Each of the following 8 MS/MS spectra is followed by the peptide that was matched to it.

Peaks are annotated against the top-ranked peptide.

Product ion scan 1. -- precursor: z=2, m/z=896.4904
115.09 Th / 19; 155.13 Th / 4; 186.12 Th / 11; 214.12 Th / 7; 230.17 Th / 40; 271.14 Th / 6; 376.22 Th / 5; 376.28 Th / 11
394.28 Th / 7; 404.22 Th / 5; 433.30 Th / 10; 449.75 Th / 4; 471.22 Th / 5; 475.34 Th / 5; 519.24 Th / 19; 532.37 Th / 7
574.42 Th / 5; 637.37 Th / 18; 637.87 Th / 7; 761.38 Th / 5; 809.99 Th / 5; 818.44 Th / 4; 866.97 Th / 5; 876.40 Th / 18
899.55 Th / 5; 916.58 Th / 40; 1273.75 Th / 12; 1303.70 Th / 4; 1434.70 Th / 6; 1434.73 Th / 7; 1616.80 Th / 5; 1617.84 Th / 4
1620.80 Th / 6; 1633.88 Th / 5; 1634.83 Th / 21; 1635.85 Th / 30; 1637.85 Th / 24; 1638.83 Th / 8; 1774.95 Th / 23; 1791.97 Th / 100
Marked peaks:
1791.97,precursor
230.17,tag ion
916.58,y6
519.24,b2
637.37,y9++
876.40,b5
1273.75,y9
376.28,y1
433.30,y2
532.37,y3
394.28,y5++
376.22,a1
761.38,b4
404.22,b1
899.55,y6-NH3
Best hit: (tmt)-C(pam)DLEDERVVGK(tmt) (confidence 99%)
Backbone bonds with an ion: 8 of 10
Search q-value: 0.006
Residues the ladder does not order: L3-E4, R7-V8

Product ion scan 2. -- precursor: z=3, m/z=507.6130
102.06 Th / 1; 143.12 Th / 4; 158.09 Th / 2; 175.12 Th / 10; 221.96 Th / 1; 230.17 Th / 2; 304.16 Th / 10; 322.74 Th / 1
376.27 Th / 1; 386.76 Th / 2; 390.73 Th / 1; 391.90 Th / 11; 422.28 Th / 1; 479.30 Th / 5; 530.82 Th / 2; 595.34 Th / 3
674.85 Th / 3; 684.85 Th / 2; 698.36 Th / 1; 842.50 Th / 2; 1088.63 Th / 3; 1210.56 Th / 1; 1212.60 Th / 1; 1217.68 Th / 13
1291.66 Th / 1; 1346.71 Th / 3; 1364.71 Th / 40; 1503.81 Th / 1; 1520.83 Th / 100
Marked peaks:
1520.83,precursor
1217.68,b7
175.12,y1
304.16,y2
479.30,b5++
1346.71,b8
1088.63,b6
230.17,tag ion
158.09,y1-NH3
422.28,b4++
102.06,imm. E
Best hit: (tmt)-GK(tmt)QANMEER (confidence 99%)
Backbone bonds with an ion: 5 of 8
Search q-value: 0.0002
Protein match: Gelsolin (Gsn, P13020)
Position in protein: 345-353
Organism: Mus musculus
Residues the ladder does not order: G1-A4

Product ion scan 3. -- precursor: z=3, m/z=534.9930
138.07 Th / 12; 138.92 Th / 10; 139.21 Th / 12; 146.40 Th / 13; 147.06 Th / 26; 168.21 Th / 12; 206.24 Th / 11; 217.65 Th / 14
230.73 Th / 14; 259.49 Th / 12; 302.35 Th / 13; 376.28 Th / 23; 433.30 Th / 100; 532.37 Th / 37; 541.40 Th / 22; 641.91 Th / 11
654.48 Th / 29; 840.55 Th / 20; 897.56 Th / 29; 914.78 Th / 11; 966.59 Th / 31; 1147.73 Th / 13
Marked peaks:
433.30,y2
532.37,y3
654.48,b4
897.56,b7
376.28,y1
541.40,b3
840.55,b6
Best hit: (tmt)-VVLLGEGC(pam)VGK(tmt) (confidence 99%)
Backbone bonds with an ion: 7 of 10
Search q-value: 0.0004
Protein match: Ras-related protein Rab-21 (Rab21, P35282)
Position in protein: 20-30
Organism: Mus musculus
Residues the ladder does not order: V1-L3, G5-E6

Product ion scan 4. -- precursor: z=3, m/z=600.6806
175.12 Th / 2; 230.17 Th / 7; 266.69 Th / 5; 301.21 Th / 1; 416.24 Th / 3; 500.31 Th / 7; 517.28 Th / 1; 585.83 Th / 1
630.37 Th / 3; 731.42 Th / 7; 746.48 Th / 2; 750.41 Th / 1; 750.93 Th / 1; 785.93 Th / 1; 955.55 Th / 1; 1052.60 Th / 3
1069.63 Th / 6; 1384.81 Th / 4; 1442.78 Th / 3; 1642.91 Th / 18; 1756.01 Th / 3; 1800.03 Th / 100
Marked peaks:
1800.03,precursor
731.42,b5
230.17,tag ion
1069.63,y7
266.69,y2++
1384.81,y10
630.37,b4
416.24,b2
1052.60,y7-NH3
746.48,y4
517.28,b3
955.55,y6-NH3
750.41,y11++
301.21,b1
585.83,y8++
Best hit: (tmt)-ADTLTPPEVDRK(tmt) (confidence 99%)
Backbone bonds with an ion: 7 of 11
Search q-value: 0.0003
Protein match: Septin-4 (Septin4, P28661)
Position in protein: 291-302
Organism: Mus musculus
Residues the ladder does not order: P6-E8, V9-D10, R11-K12

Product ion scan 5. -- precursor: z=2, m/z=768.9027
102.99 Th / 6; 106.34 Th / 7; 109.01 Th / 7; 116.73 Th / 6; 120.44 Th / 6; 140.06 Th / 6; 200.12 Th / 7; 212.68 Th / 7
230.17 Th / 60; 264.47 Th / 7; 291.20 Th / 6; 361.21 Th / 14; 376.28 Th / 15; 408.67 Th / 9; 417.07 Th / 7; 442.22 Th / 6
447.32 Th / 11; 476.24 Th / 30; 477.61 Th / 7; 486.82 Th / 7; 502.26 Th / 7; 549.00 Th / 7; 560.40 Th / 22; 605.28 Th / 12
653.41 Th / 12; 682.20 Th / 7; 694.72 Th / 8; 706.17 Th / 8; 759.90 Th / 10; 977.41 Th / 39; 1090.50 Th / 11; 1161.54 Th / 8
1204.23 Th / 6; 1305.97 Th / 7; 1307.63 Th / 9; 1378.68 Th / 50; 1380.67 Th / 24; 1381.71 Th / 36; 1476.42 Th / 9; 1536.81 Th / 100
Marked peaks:
1536.81,precursor
230.17,tag ion
977.41,b6
476.24,b2
560.40,y3
376.28,y1
361.21,b1
447.32,y2
1090.50,b7
759.90,precursor-H2O++
1161.54,b8
Best hit: (tmt)-MDEQEDLAK(tmt) (confidence 99%)
Backbone bonds with an ion: 5 of 8
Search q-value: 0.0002
Protein match: Disheveled-associated activator of morphogenesis 2 (Daam2, Q80U19)
Position in protein: 750-758
Organism: Mus musculus
Residues the ladder does not order: E3-D6

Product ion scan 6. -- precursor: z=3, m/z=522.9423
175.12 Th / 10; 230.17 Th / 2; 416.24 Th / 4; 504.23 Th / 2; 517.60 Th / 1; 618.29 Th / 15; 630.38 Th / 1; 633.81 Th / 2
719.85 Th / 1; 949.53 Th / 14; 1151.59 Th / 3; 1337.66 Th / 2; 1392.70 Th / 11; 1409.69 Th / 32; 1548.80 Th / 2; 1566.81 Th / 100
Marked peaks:
1566.81,precursor
618.29,b4
949.53,y6
1392.70,b9
175.12,y1
416.24,b2
1151.59,y8
230.17,tag ion
633.81,y9++
630.38,y3-NH3
Best hit: (tmt)-ADSDSSQK(tmt)DR (confidence 90%)
Backbone bonds with an ion: 4 of 9
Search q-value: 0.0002
Protein match: Rho guanine nucleotide exchange factor 2 (Arhgef2, Q60875)
Position in protein: 716-725
Organism: Mus musculus
Residues the ladder does not order: S3-D4, S5-D9

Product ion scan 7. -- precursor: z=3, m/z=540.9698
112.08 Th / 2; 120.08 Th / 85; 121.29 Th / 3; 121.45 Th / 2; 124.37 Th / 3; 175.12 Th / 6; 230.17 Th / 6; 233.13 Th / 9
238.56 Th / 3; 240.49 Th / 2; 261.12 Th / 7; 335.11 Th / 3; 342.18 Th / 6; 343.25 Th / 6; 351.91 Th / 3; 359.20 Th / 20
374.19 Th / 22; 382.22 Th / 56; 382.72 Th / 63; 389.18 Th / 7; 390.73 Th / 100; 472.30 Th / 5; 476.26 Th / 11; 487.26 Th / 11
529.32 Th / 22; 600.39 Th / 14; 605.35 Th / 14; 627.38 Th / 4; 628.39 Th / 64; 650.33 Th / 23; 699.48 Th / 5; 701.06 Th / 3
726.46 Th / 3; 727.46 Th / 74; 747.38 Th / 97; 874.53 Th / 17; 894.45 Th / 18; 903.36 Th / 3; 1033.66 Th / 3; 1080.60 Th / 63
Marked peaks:
747.38,y6
120.08,imm. F
727.46,b5
628.39,b4
650.33,y5
374.19,y6++
529.32,b3
359.20,y3
894.45,y7
874.53,b6
600.39,a4
487.26,y4
233.13,int PY-CO
389.18,int PYQ
261.12,int PY
342.18,y3-NH3
343.25,b1
175.12,y1
230.17,tag ion
472.30,b2
Best hit: (tmt)-LEGVVFPYQPSR (confidence 99%)
Backbone bonds with an ion: 10 of 11
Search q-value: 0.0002
Protein match: Hyaluronan and proteoglycan link protein 2 (Hapln2, Q9ESM3)
Position in protein: 146-157
Organism: Mus musculus
Residues the ladder does not order: P10-S11

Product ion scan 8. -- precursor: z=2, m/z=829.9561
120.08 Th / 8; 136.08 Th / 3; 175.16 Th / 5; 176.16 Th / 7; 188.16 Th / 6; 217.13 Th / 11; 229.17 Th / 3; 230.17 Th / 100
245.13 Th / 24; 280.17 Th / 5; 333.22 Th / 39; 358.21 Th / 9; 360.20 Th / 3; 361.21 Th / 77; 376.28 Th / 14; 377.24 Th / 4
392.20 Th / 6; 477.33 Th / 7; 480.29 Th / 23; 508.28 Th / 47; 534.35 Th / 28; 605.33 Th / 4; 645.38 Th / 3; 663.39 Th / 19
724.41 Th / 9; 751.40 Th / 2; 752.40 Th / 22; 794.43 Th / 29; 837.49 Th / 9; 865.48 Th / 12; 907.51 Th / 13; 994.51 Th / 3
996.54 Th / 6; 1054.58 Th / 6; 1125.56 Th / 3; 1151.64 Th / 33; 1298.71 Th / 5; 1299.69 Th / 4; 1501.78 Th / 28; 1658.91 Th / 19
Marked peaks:
230.17,tag ion
361.21,b1
508.28,b2
333.22,a1
1151.64,y8
794.43,y5
534.35,y3
245.13,int FP
480.29,a2
752.40,b4
663.39,y4
1658.91,precursor
376.28,y1
907.51,y6
865.48,b5
217.13,int FP-CO
837.49,a5
358.21,int PFI
120.08,imm. F
477.33,y2
392.20,int FPF
1054.58,y7
1298.71,y9
605.33,b3
645.38,y4-H2O
1125.56,b7
Best hit: (tmt)-MFPFIMEGTK(tmt) (confidence 99%)
Backbone bonds with an ion: 9 of 9
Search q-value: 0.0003
Protein match: Cytoskeleton-associated protein 5 (Ckap5, A2AGT5)
Position in protein: 1325-1334
Organism: Mus musculus
Residues the ladder does not order: none

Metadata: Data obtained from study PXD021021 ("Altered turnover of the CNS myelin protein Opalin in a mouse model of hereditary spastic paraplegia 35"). organism=Mus musculus. Proteolysis was carried out with trypsin. What were the spectra measured on? LTQ Orbitrap Velos. Processing: isotope clusters collapsed and converted to charge 1; other peaks left as measured.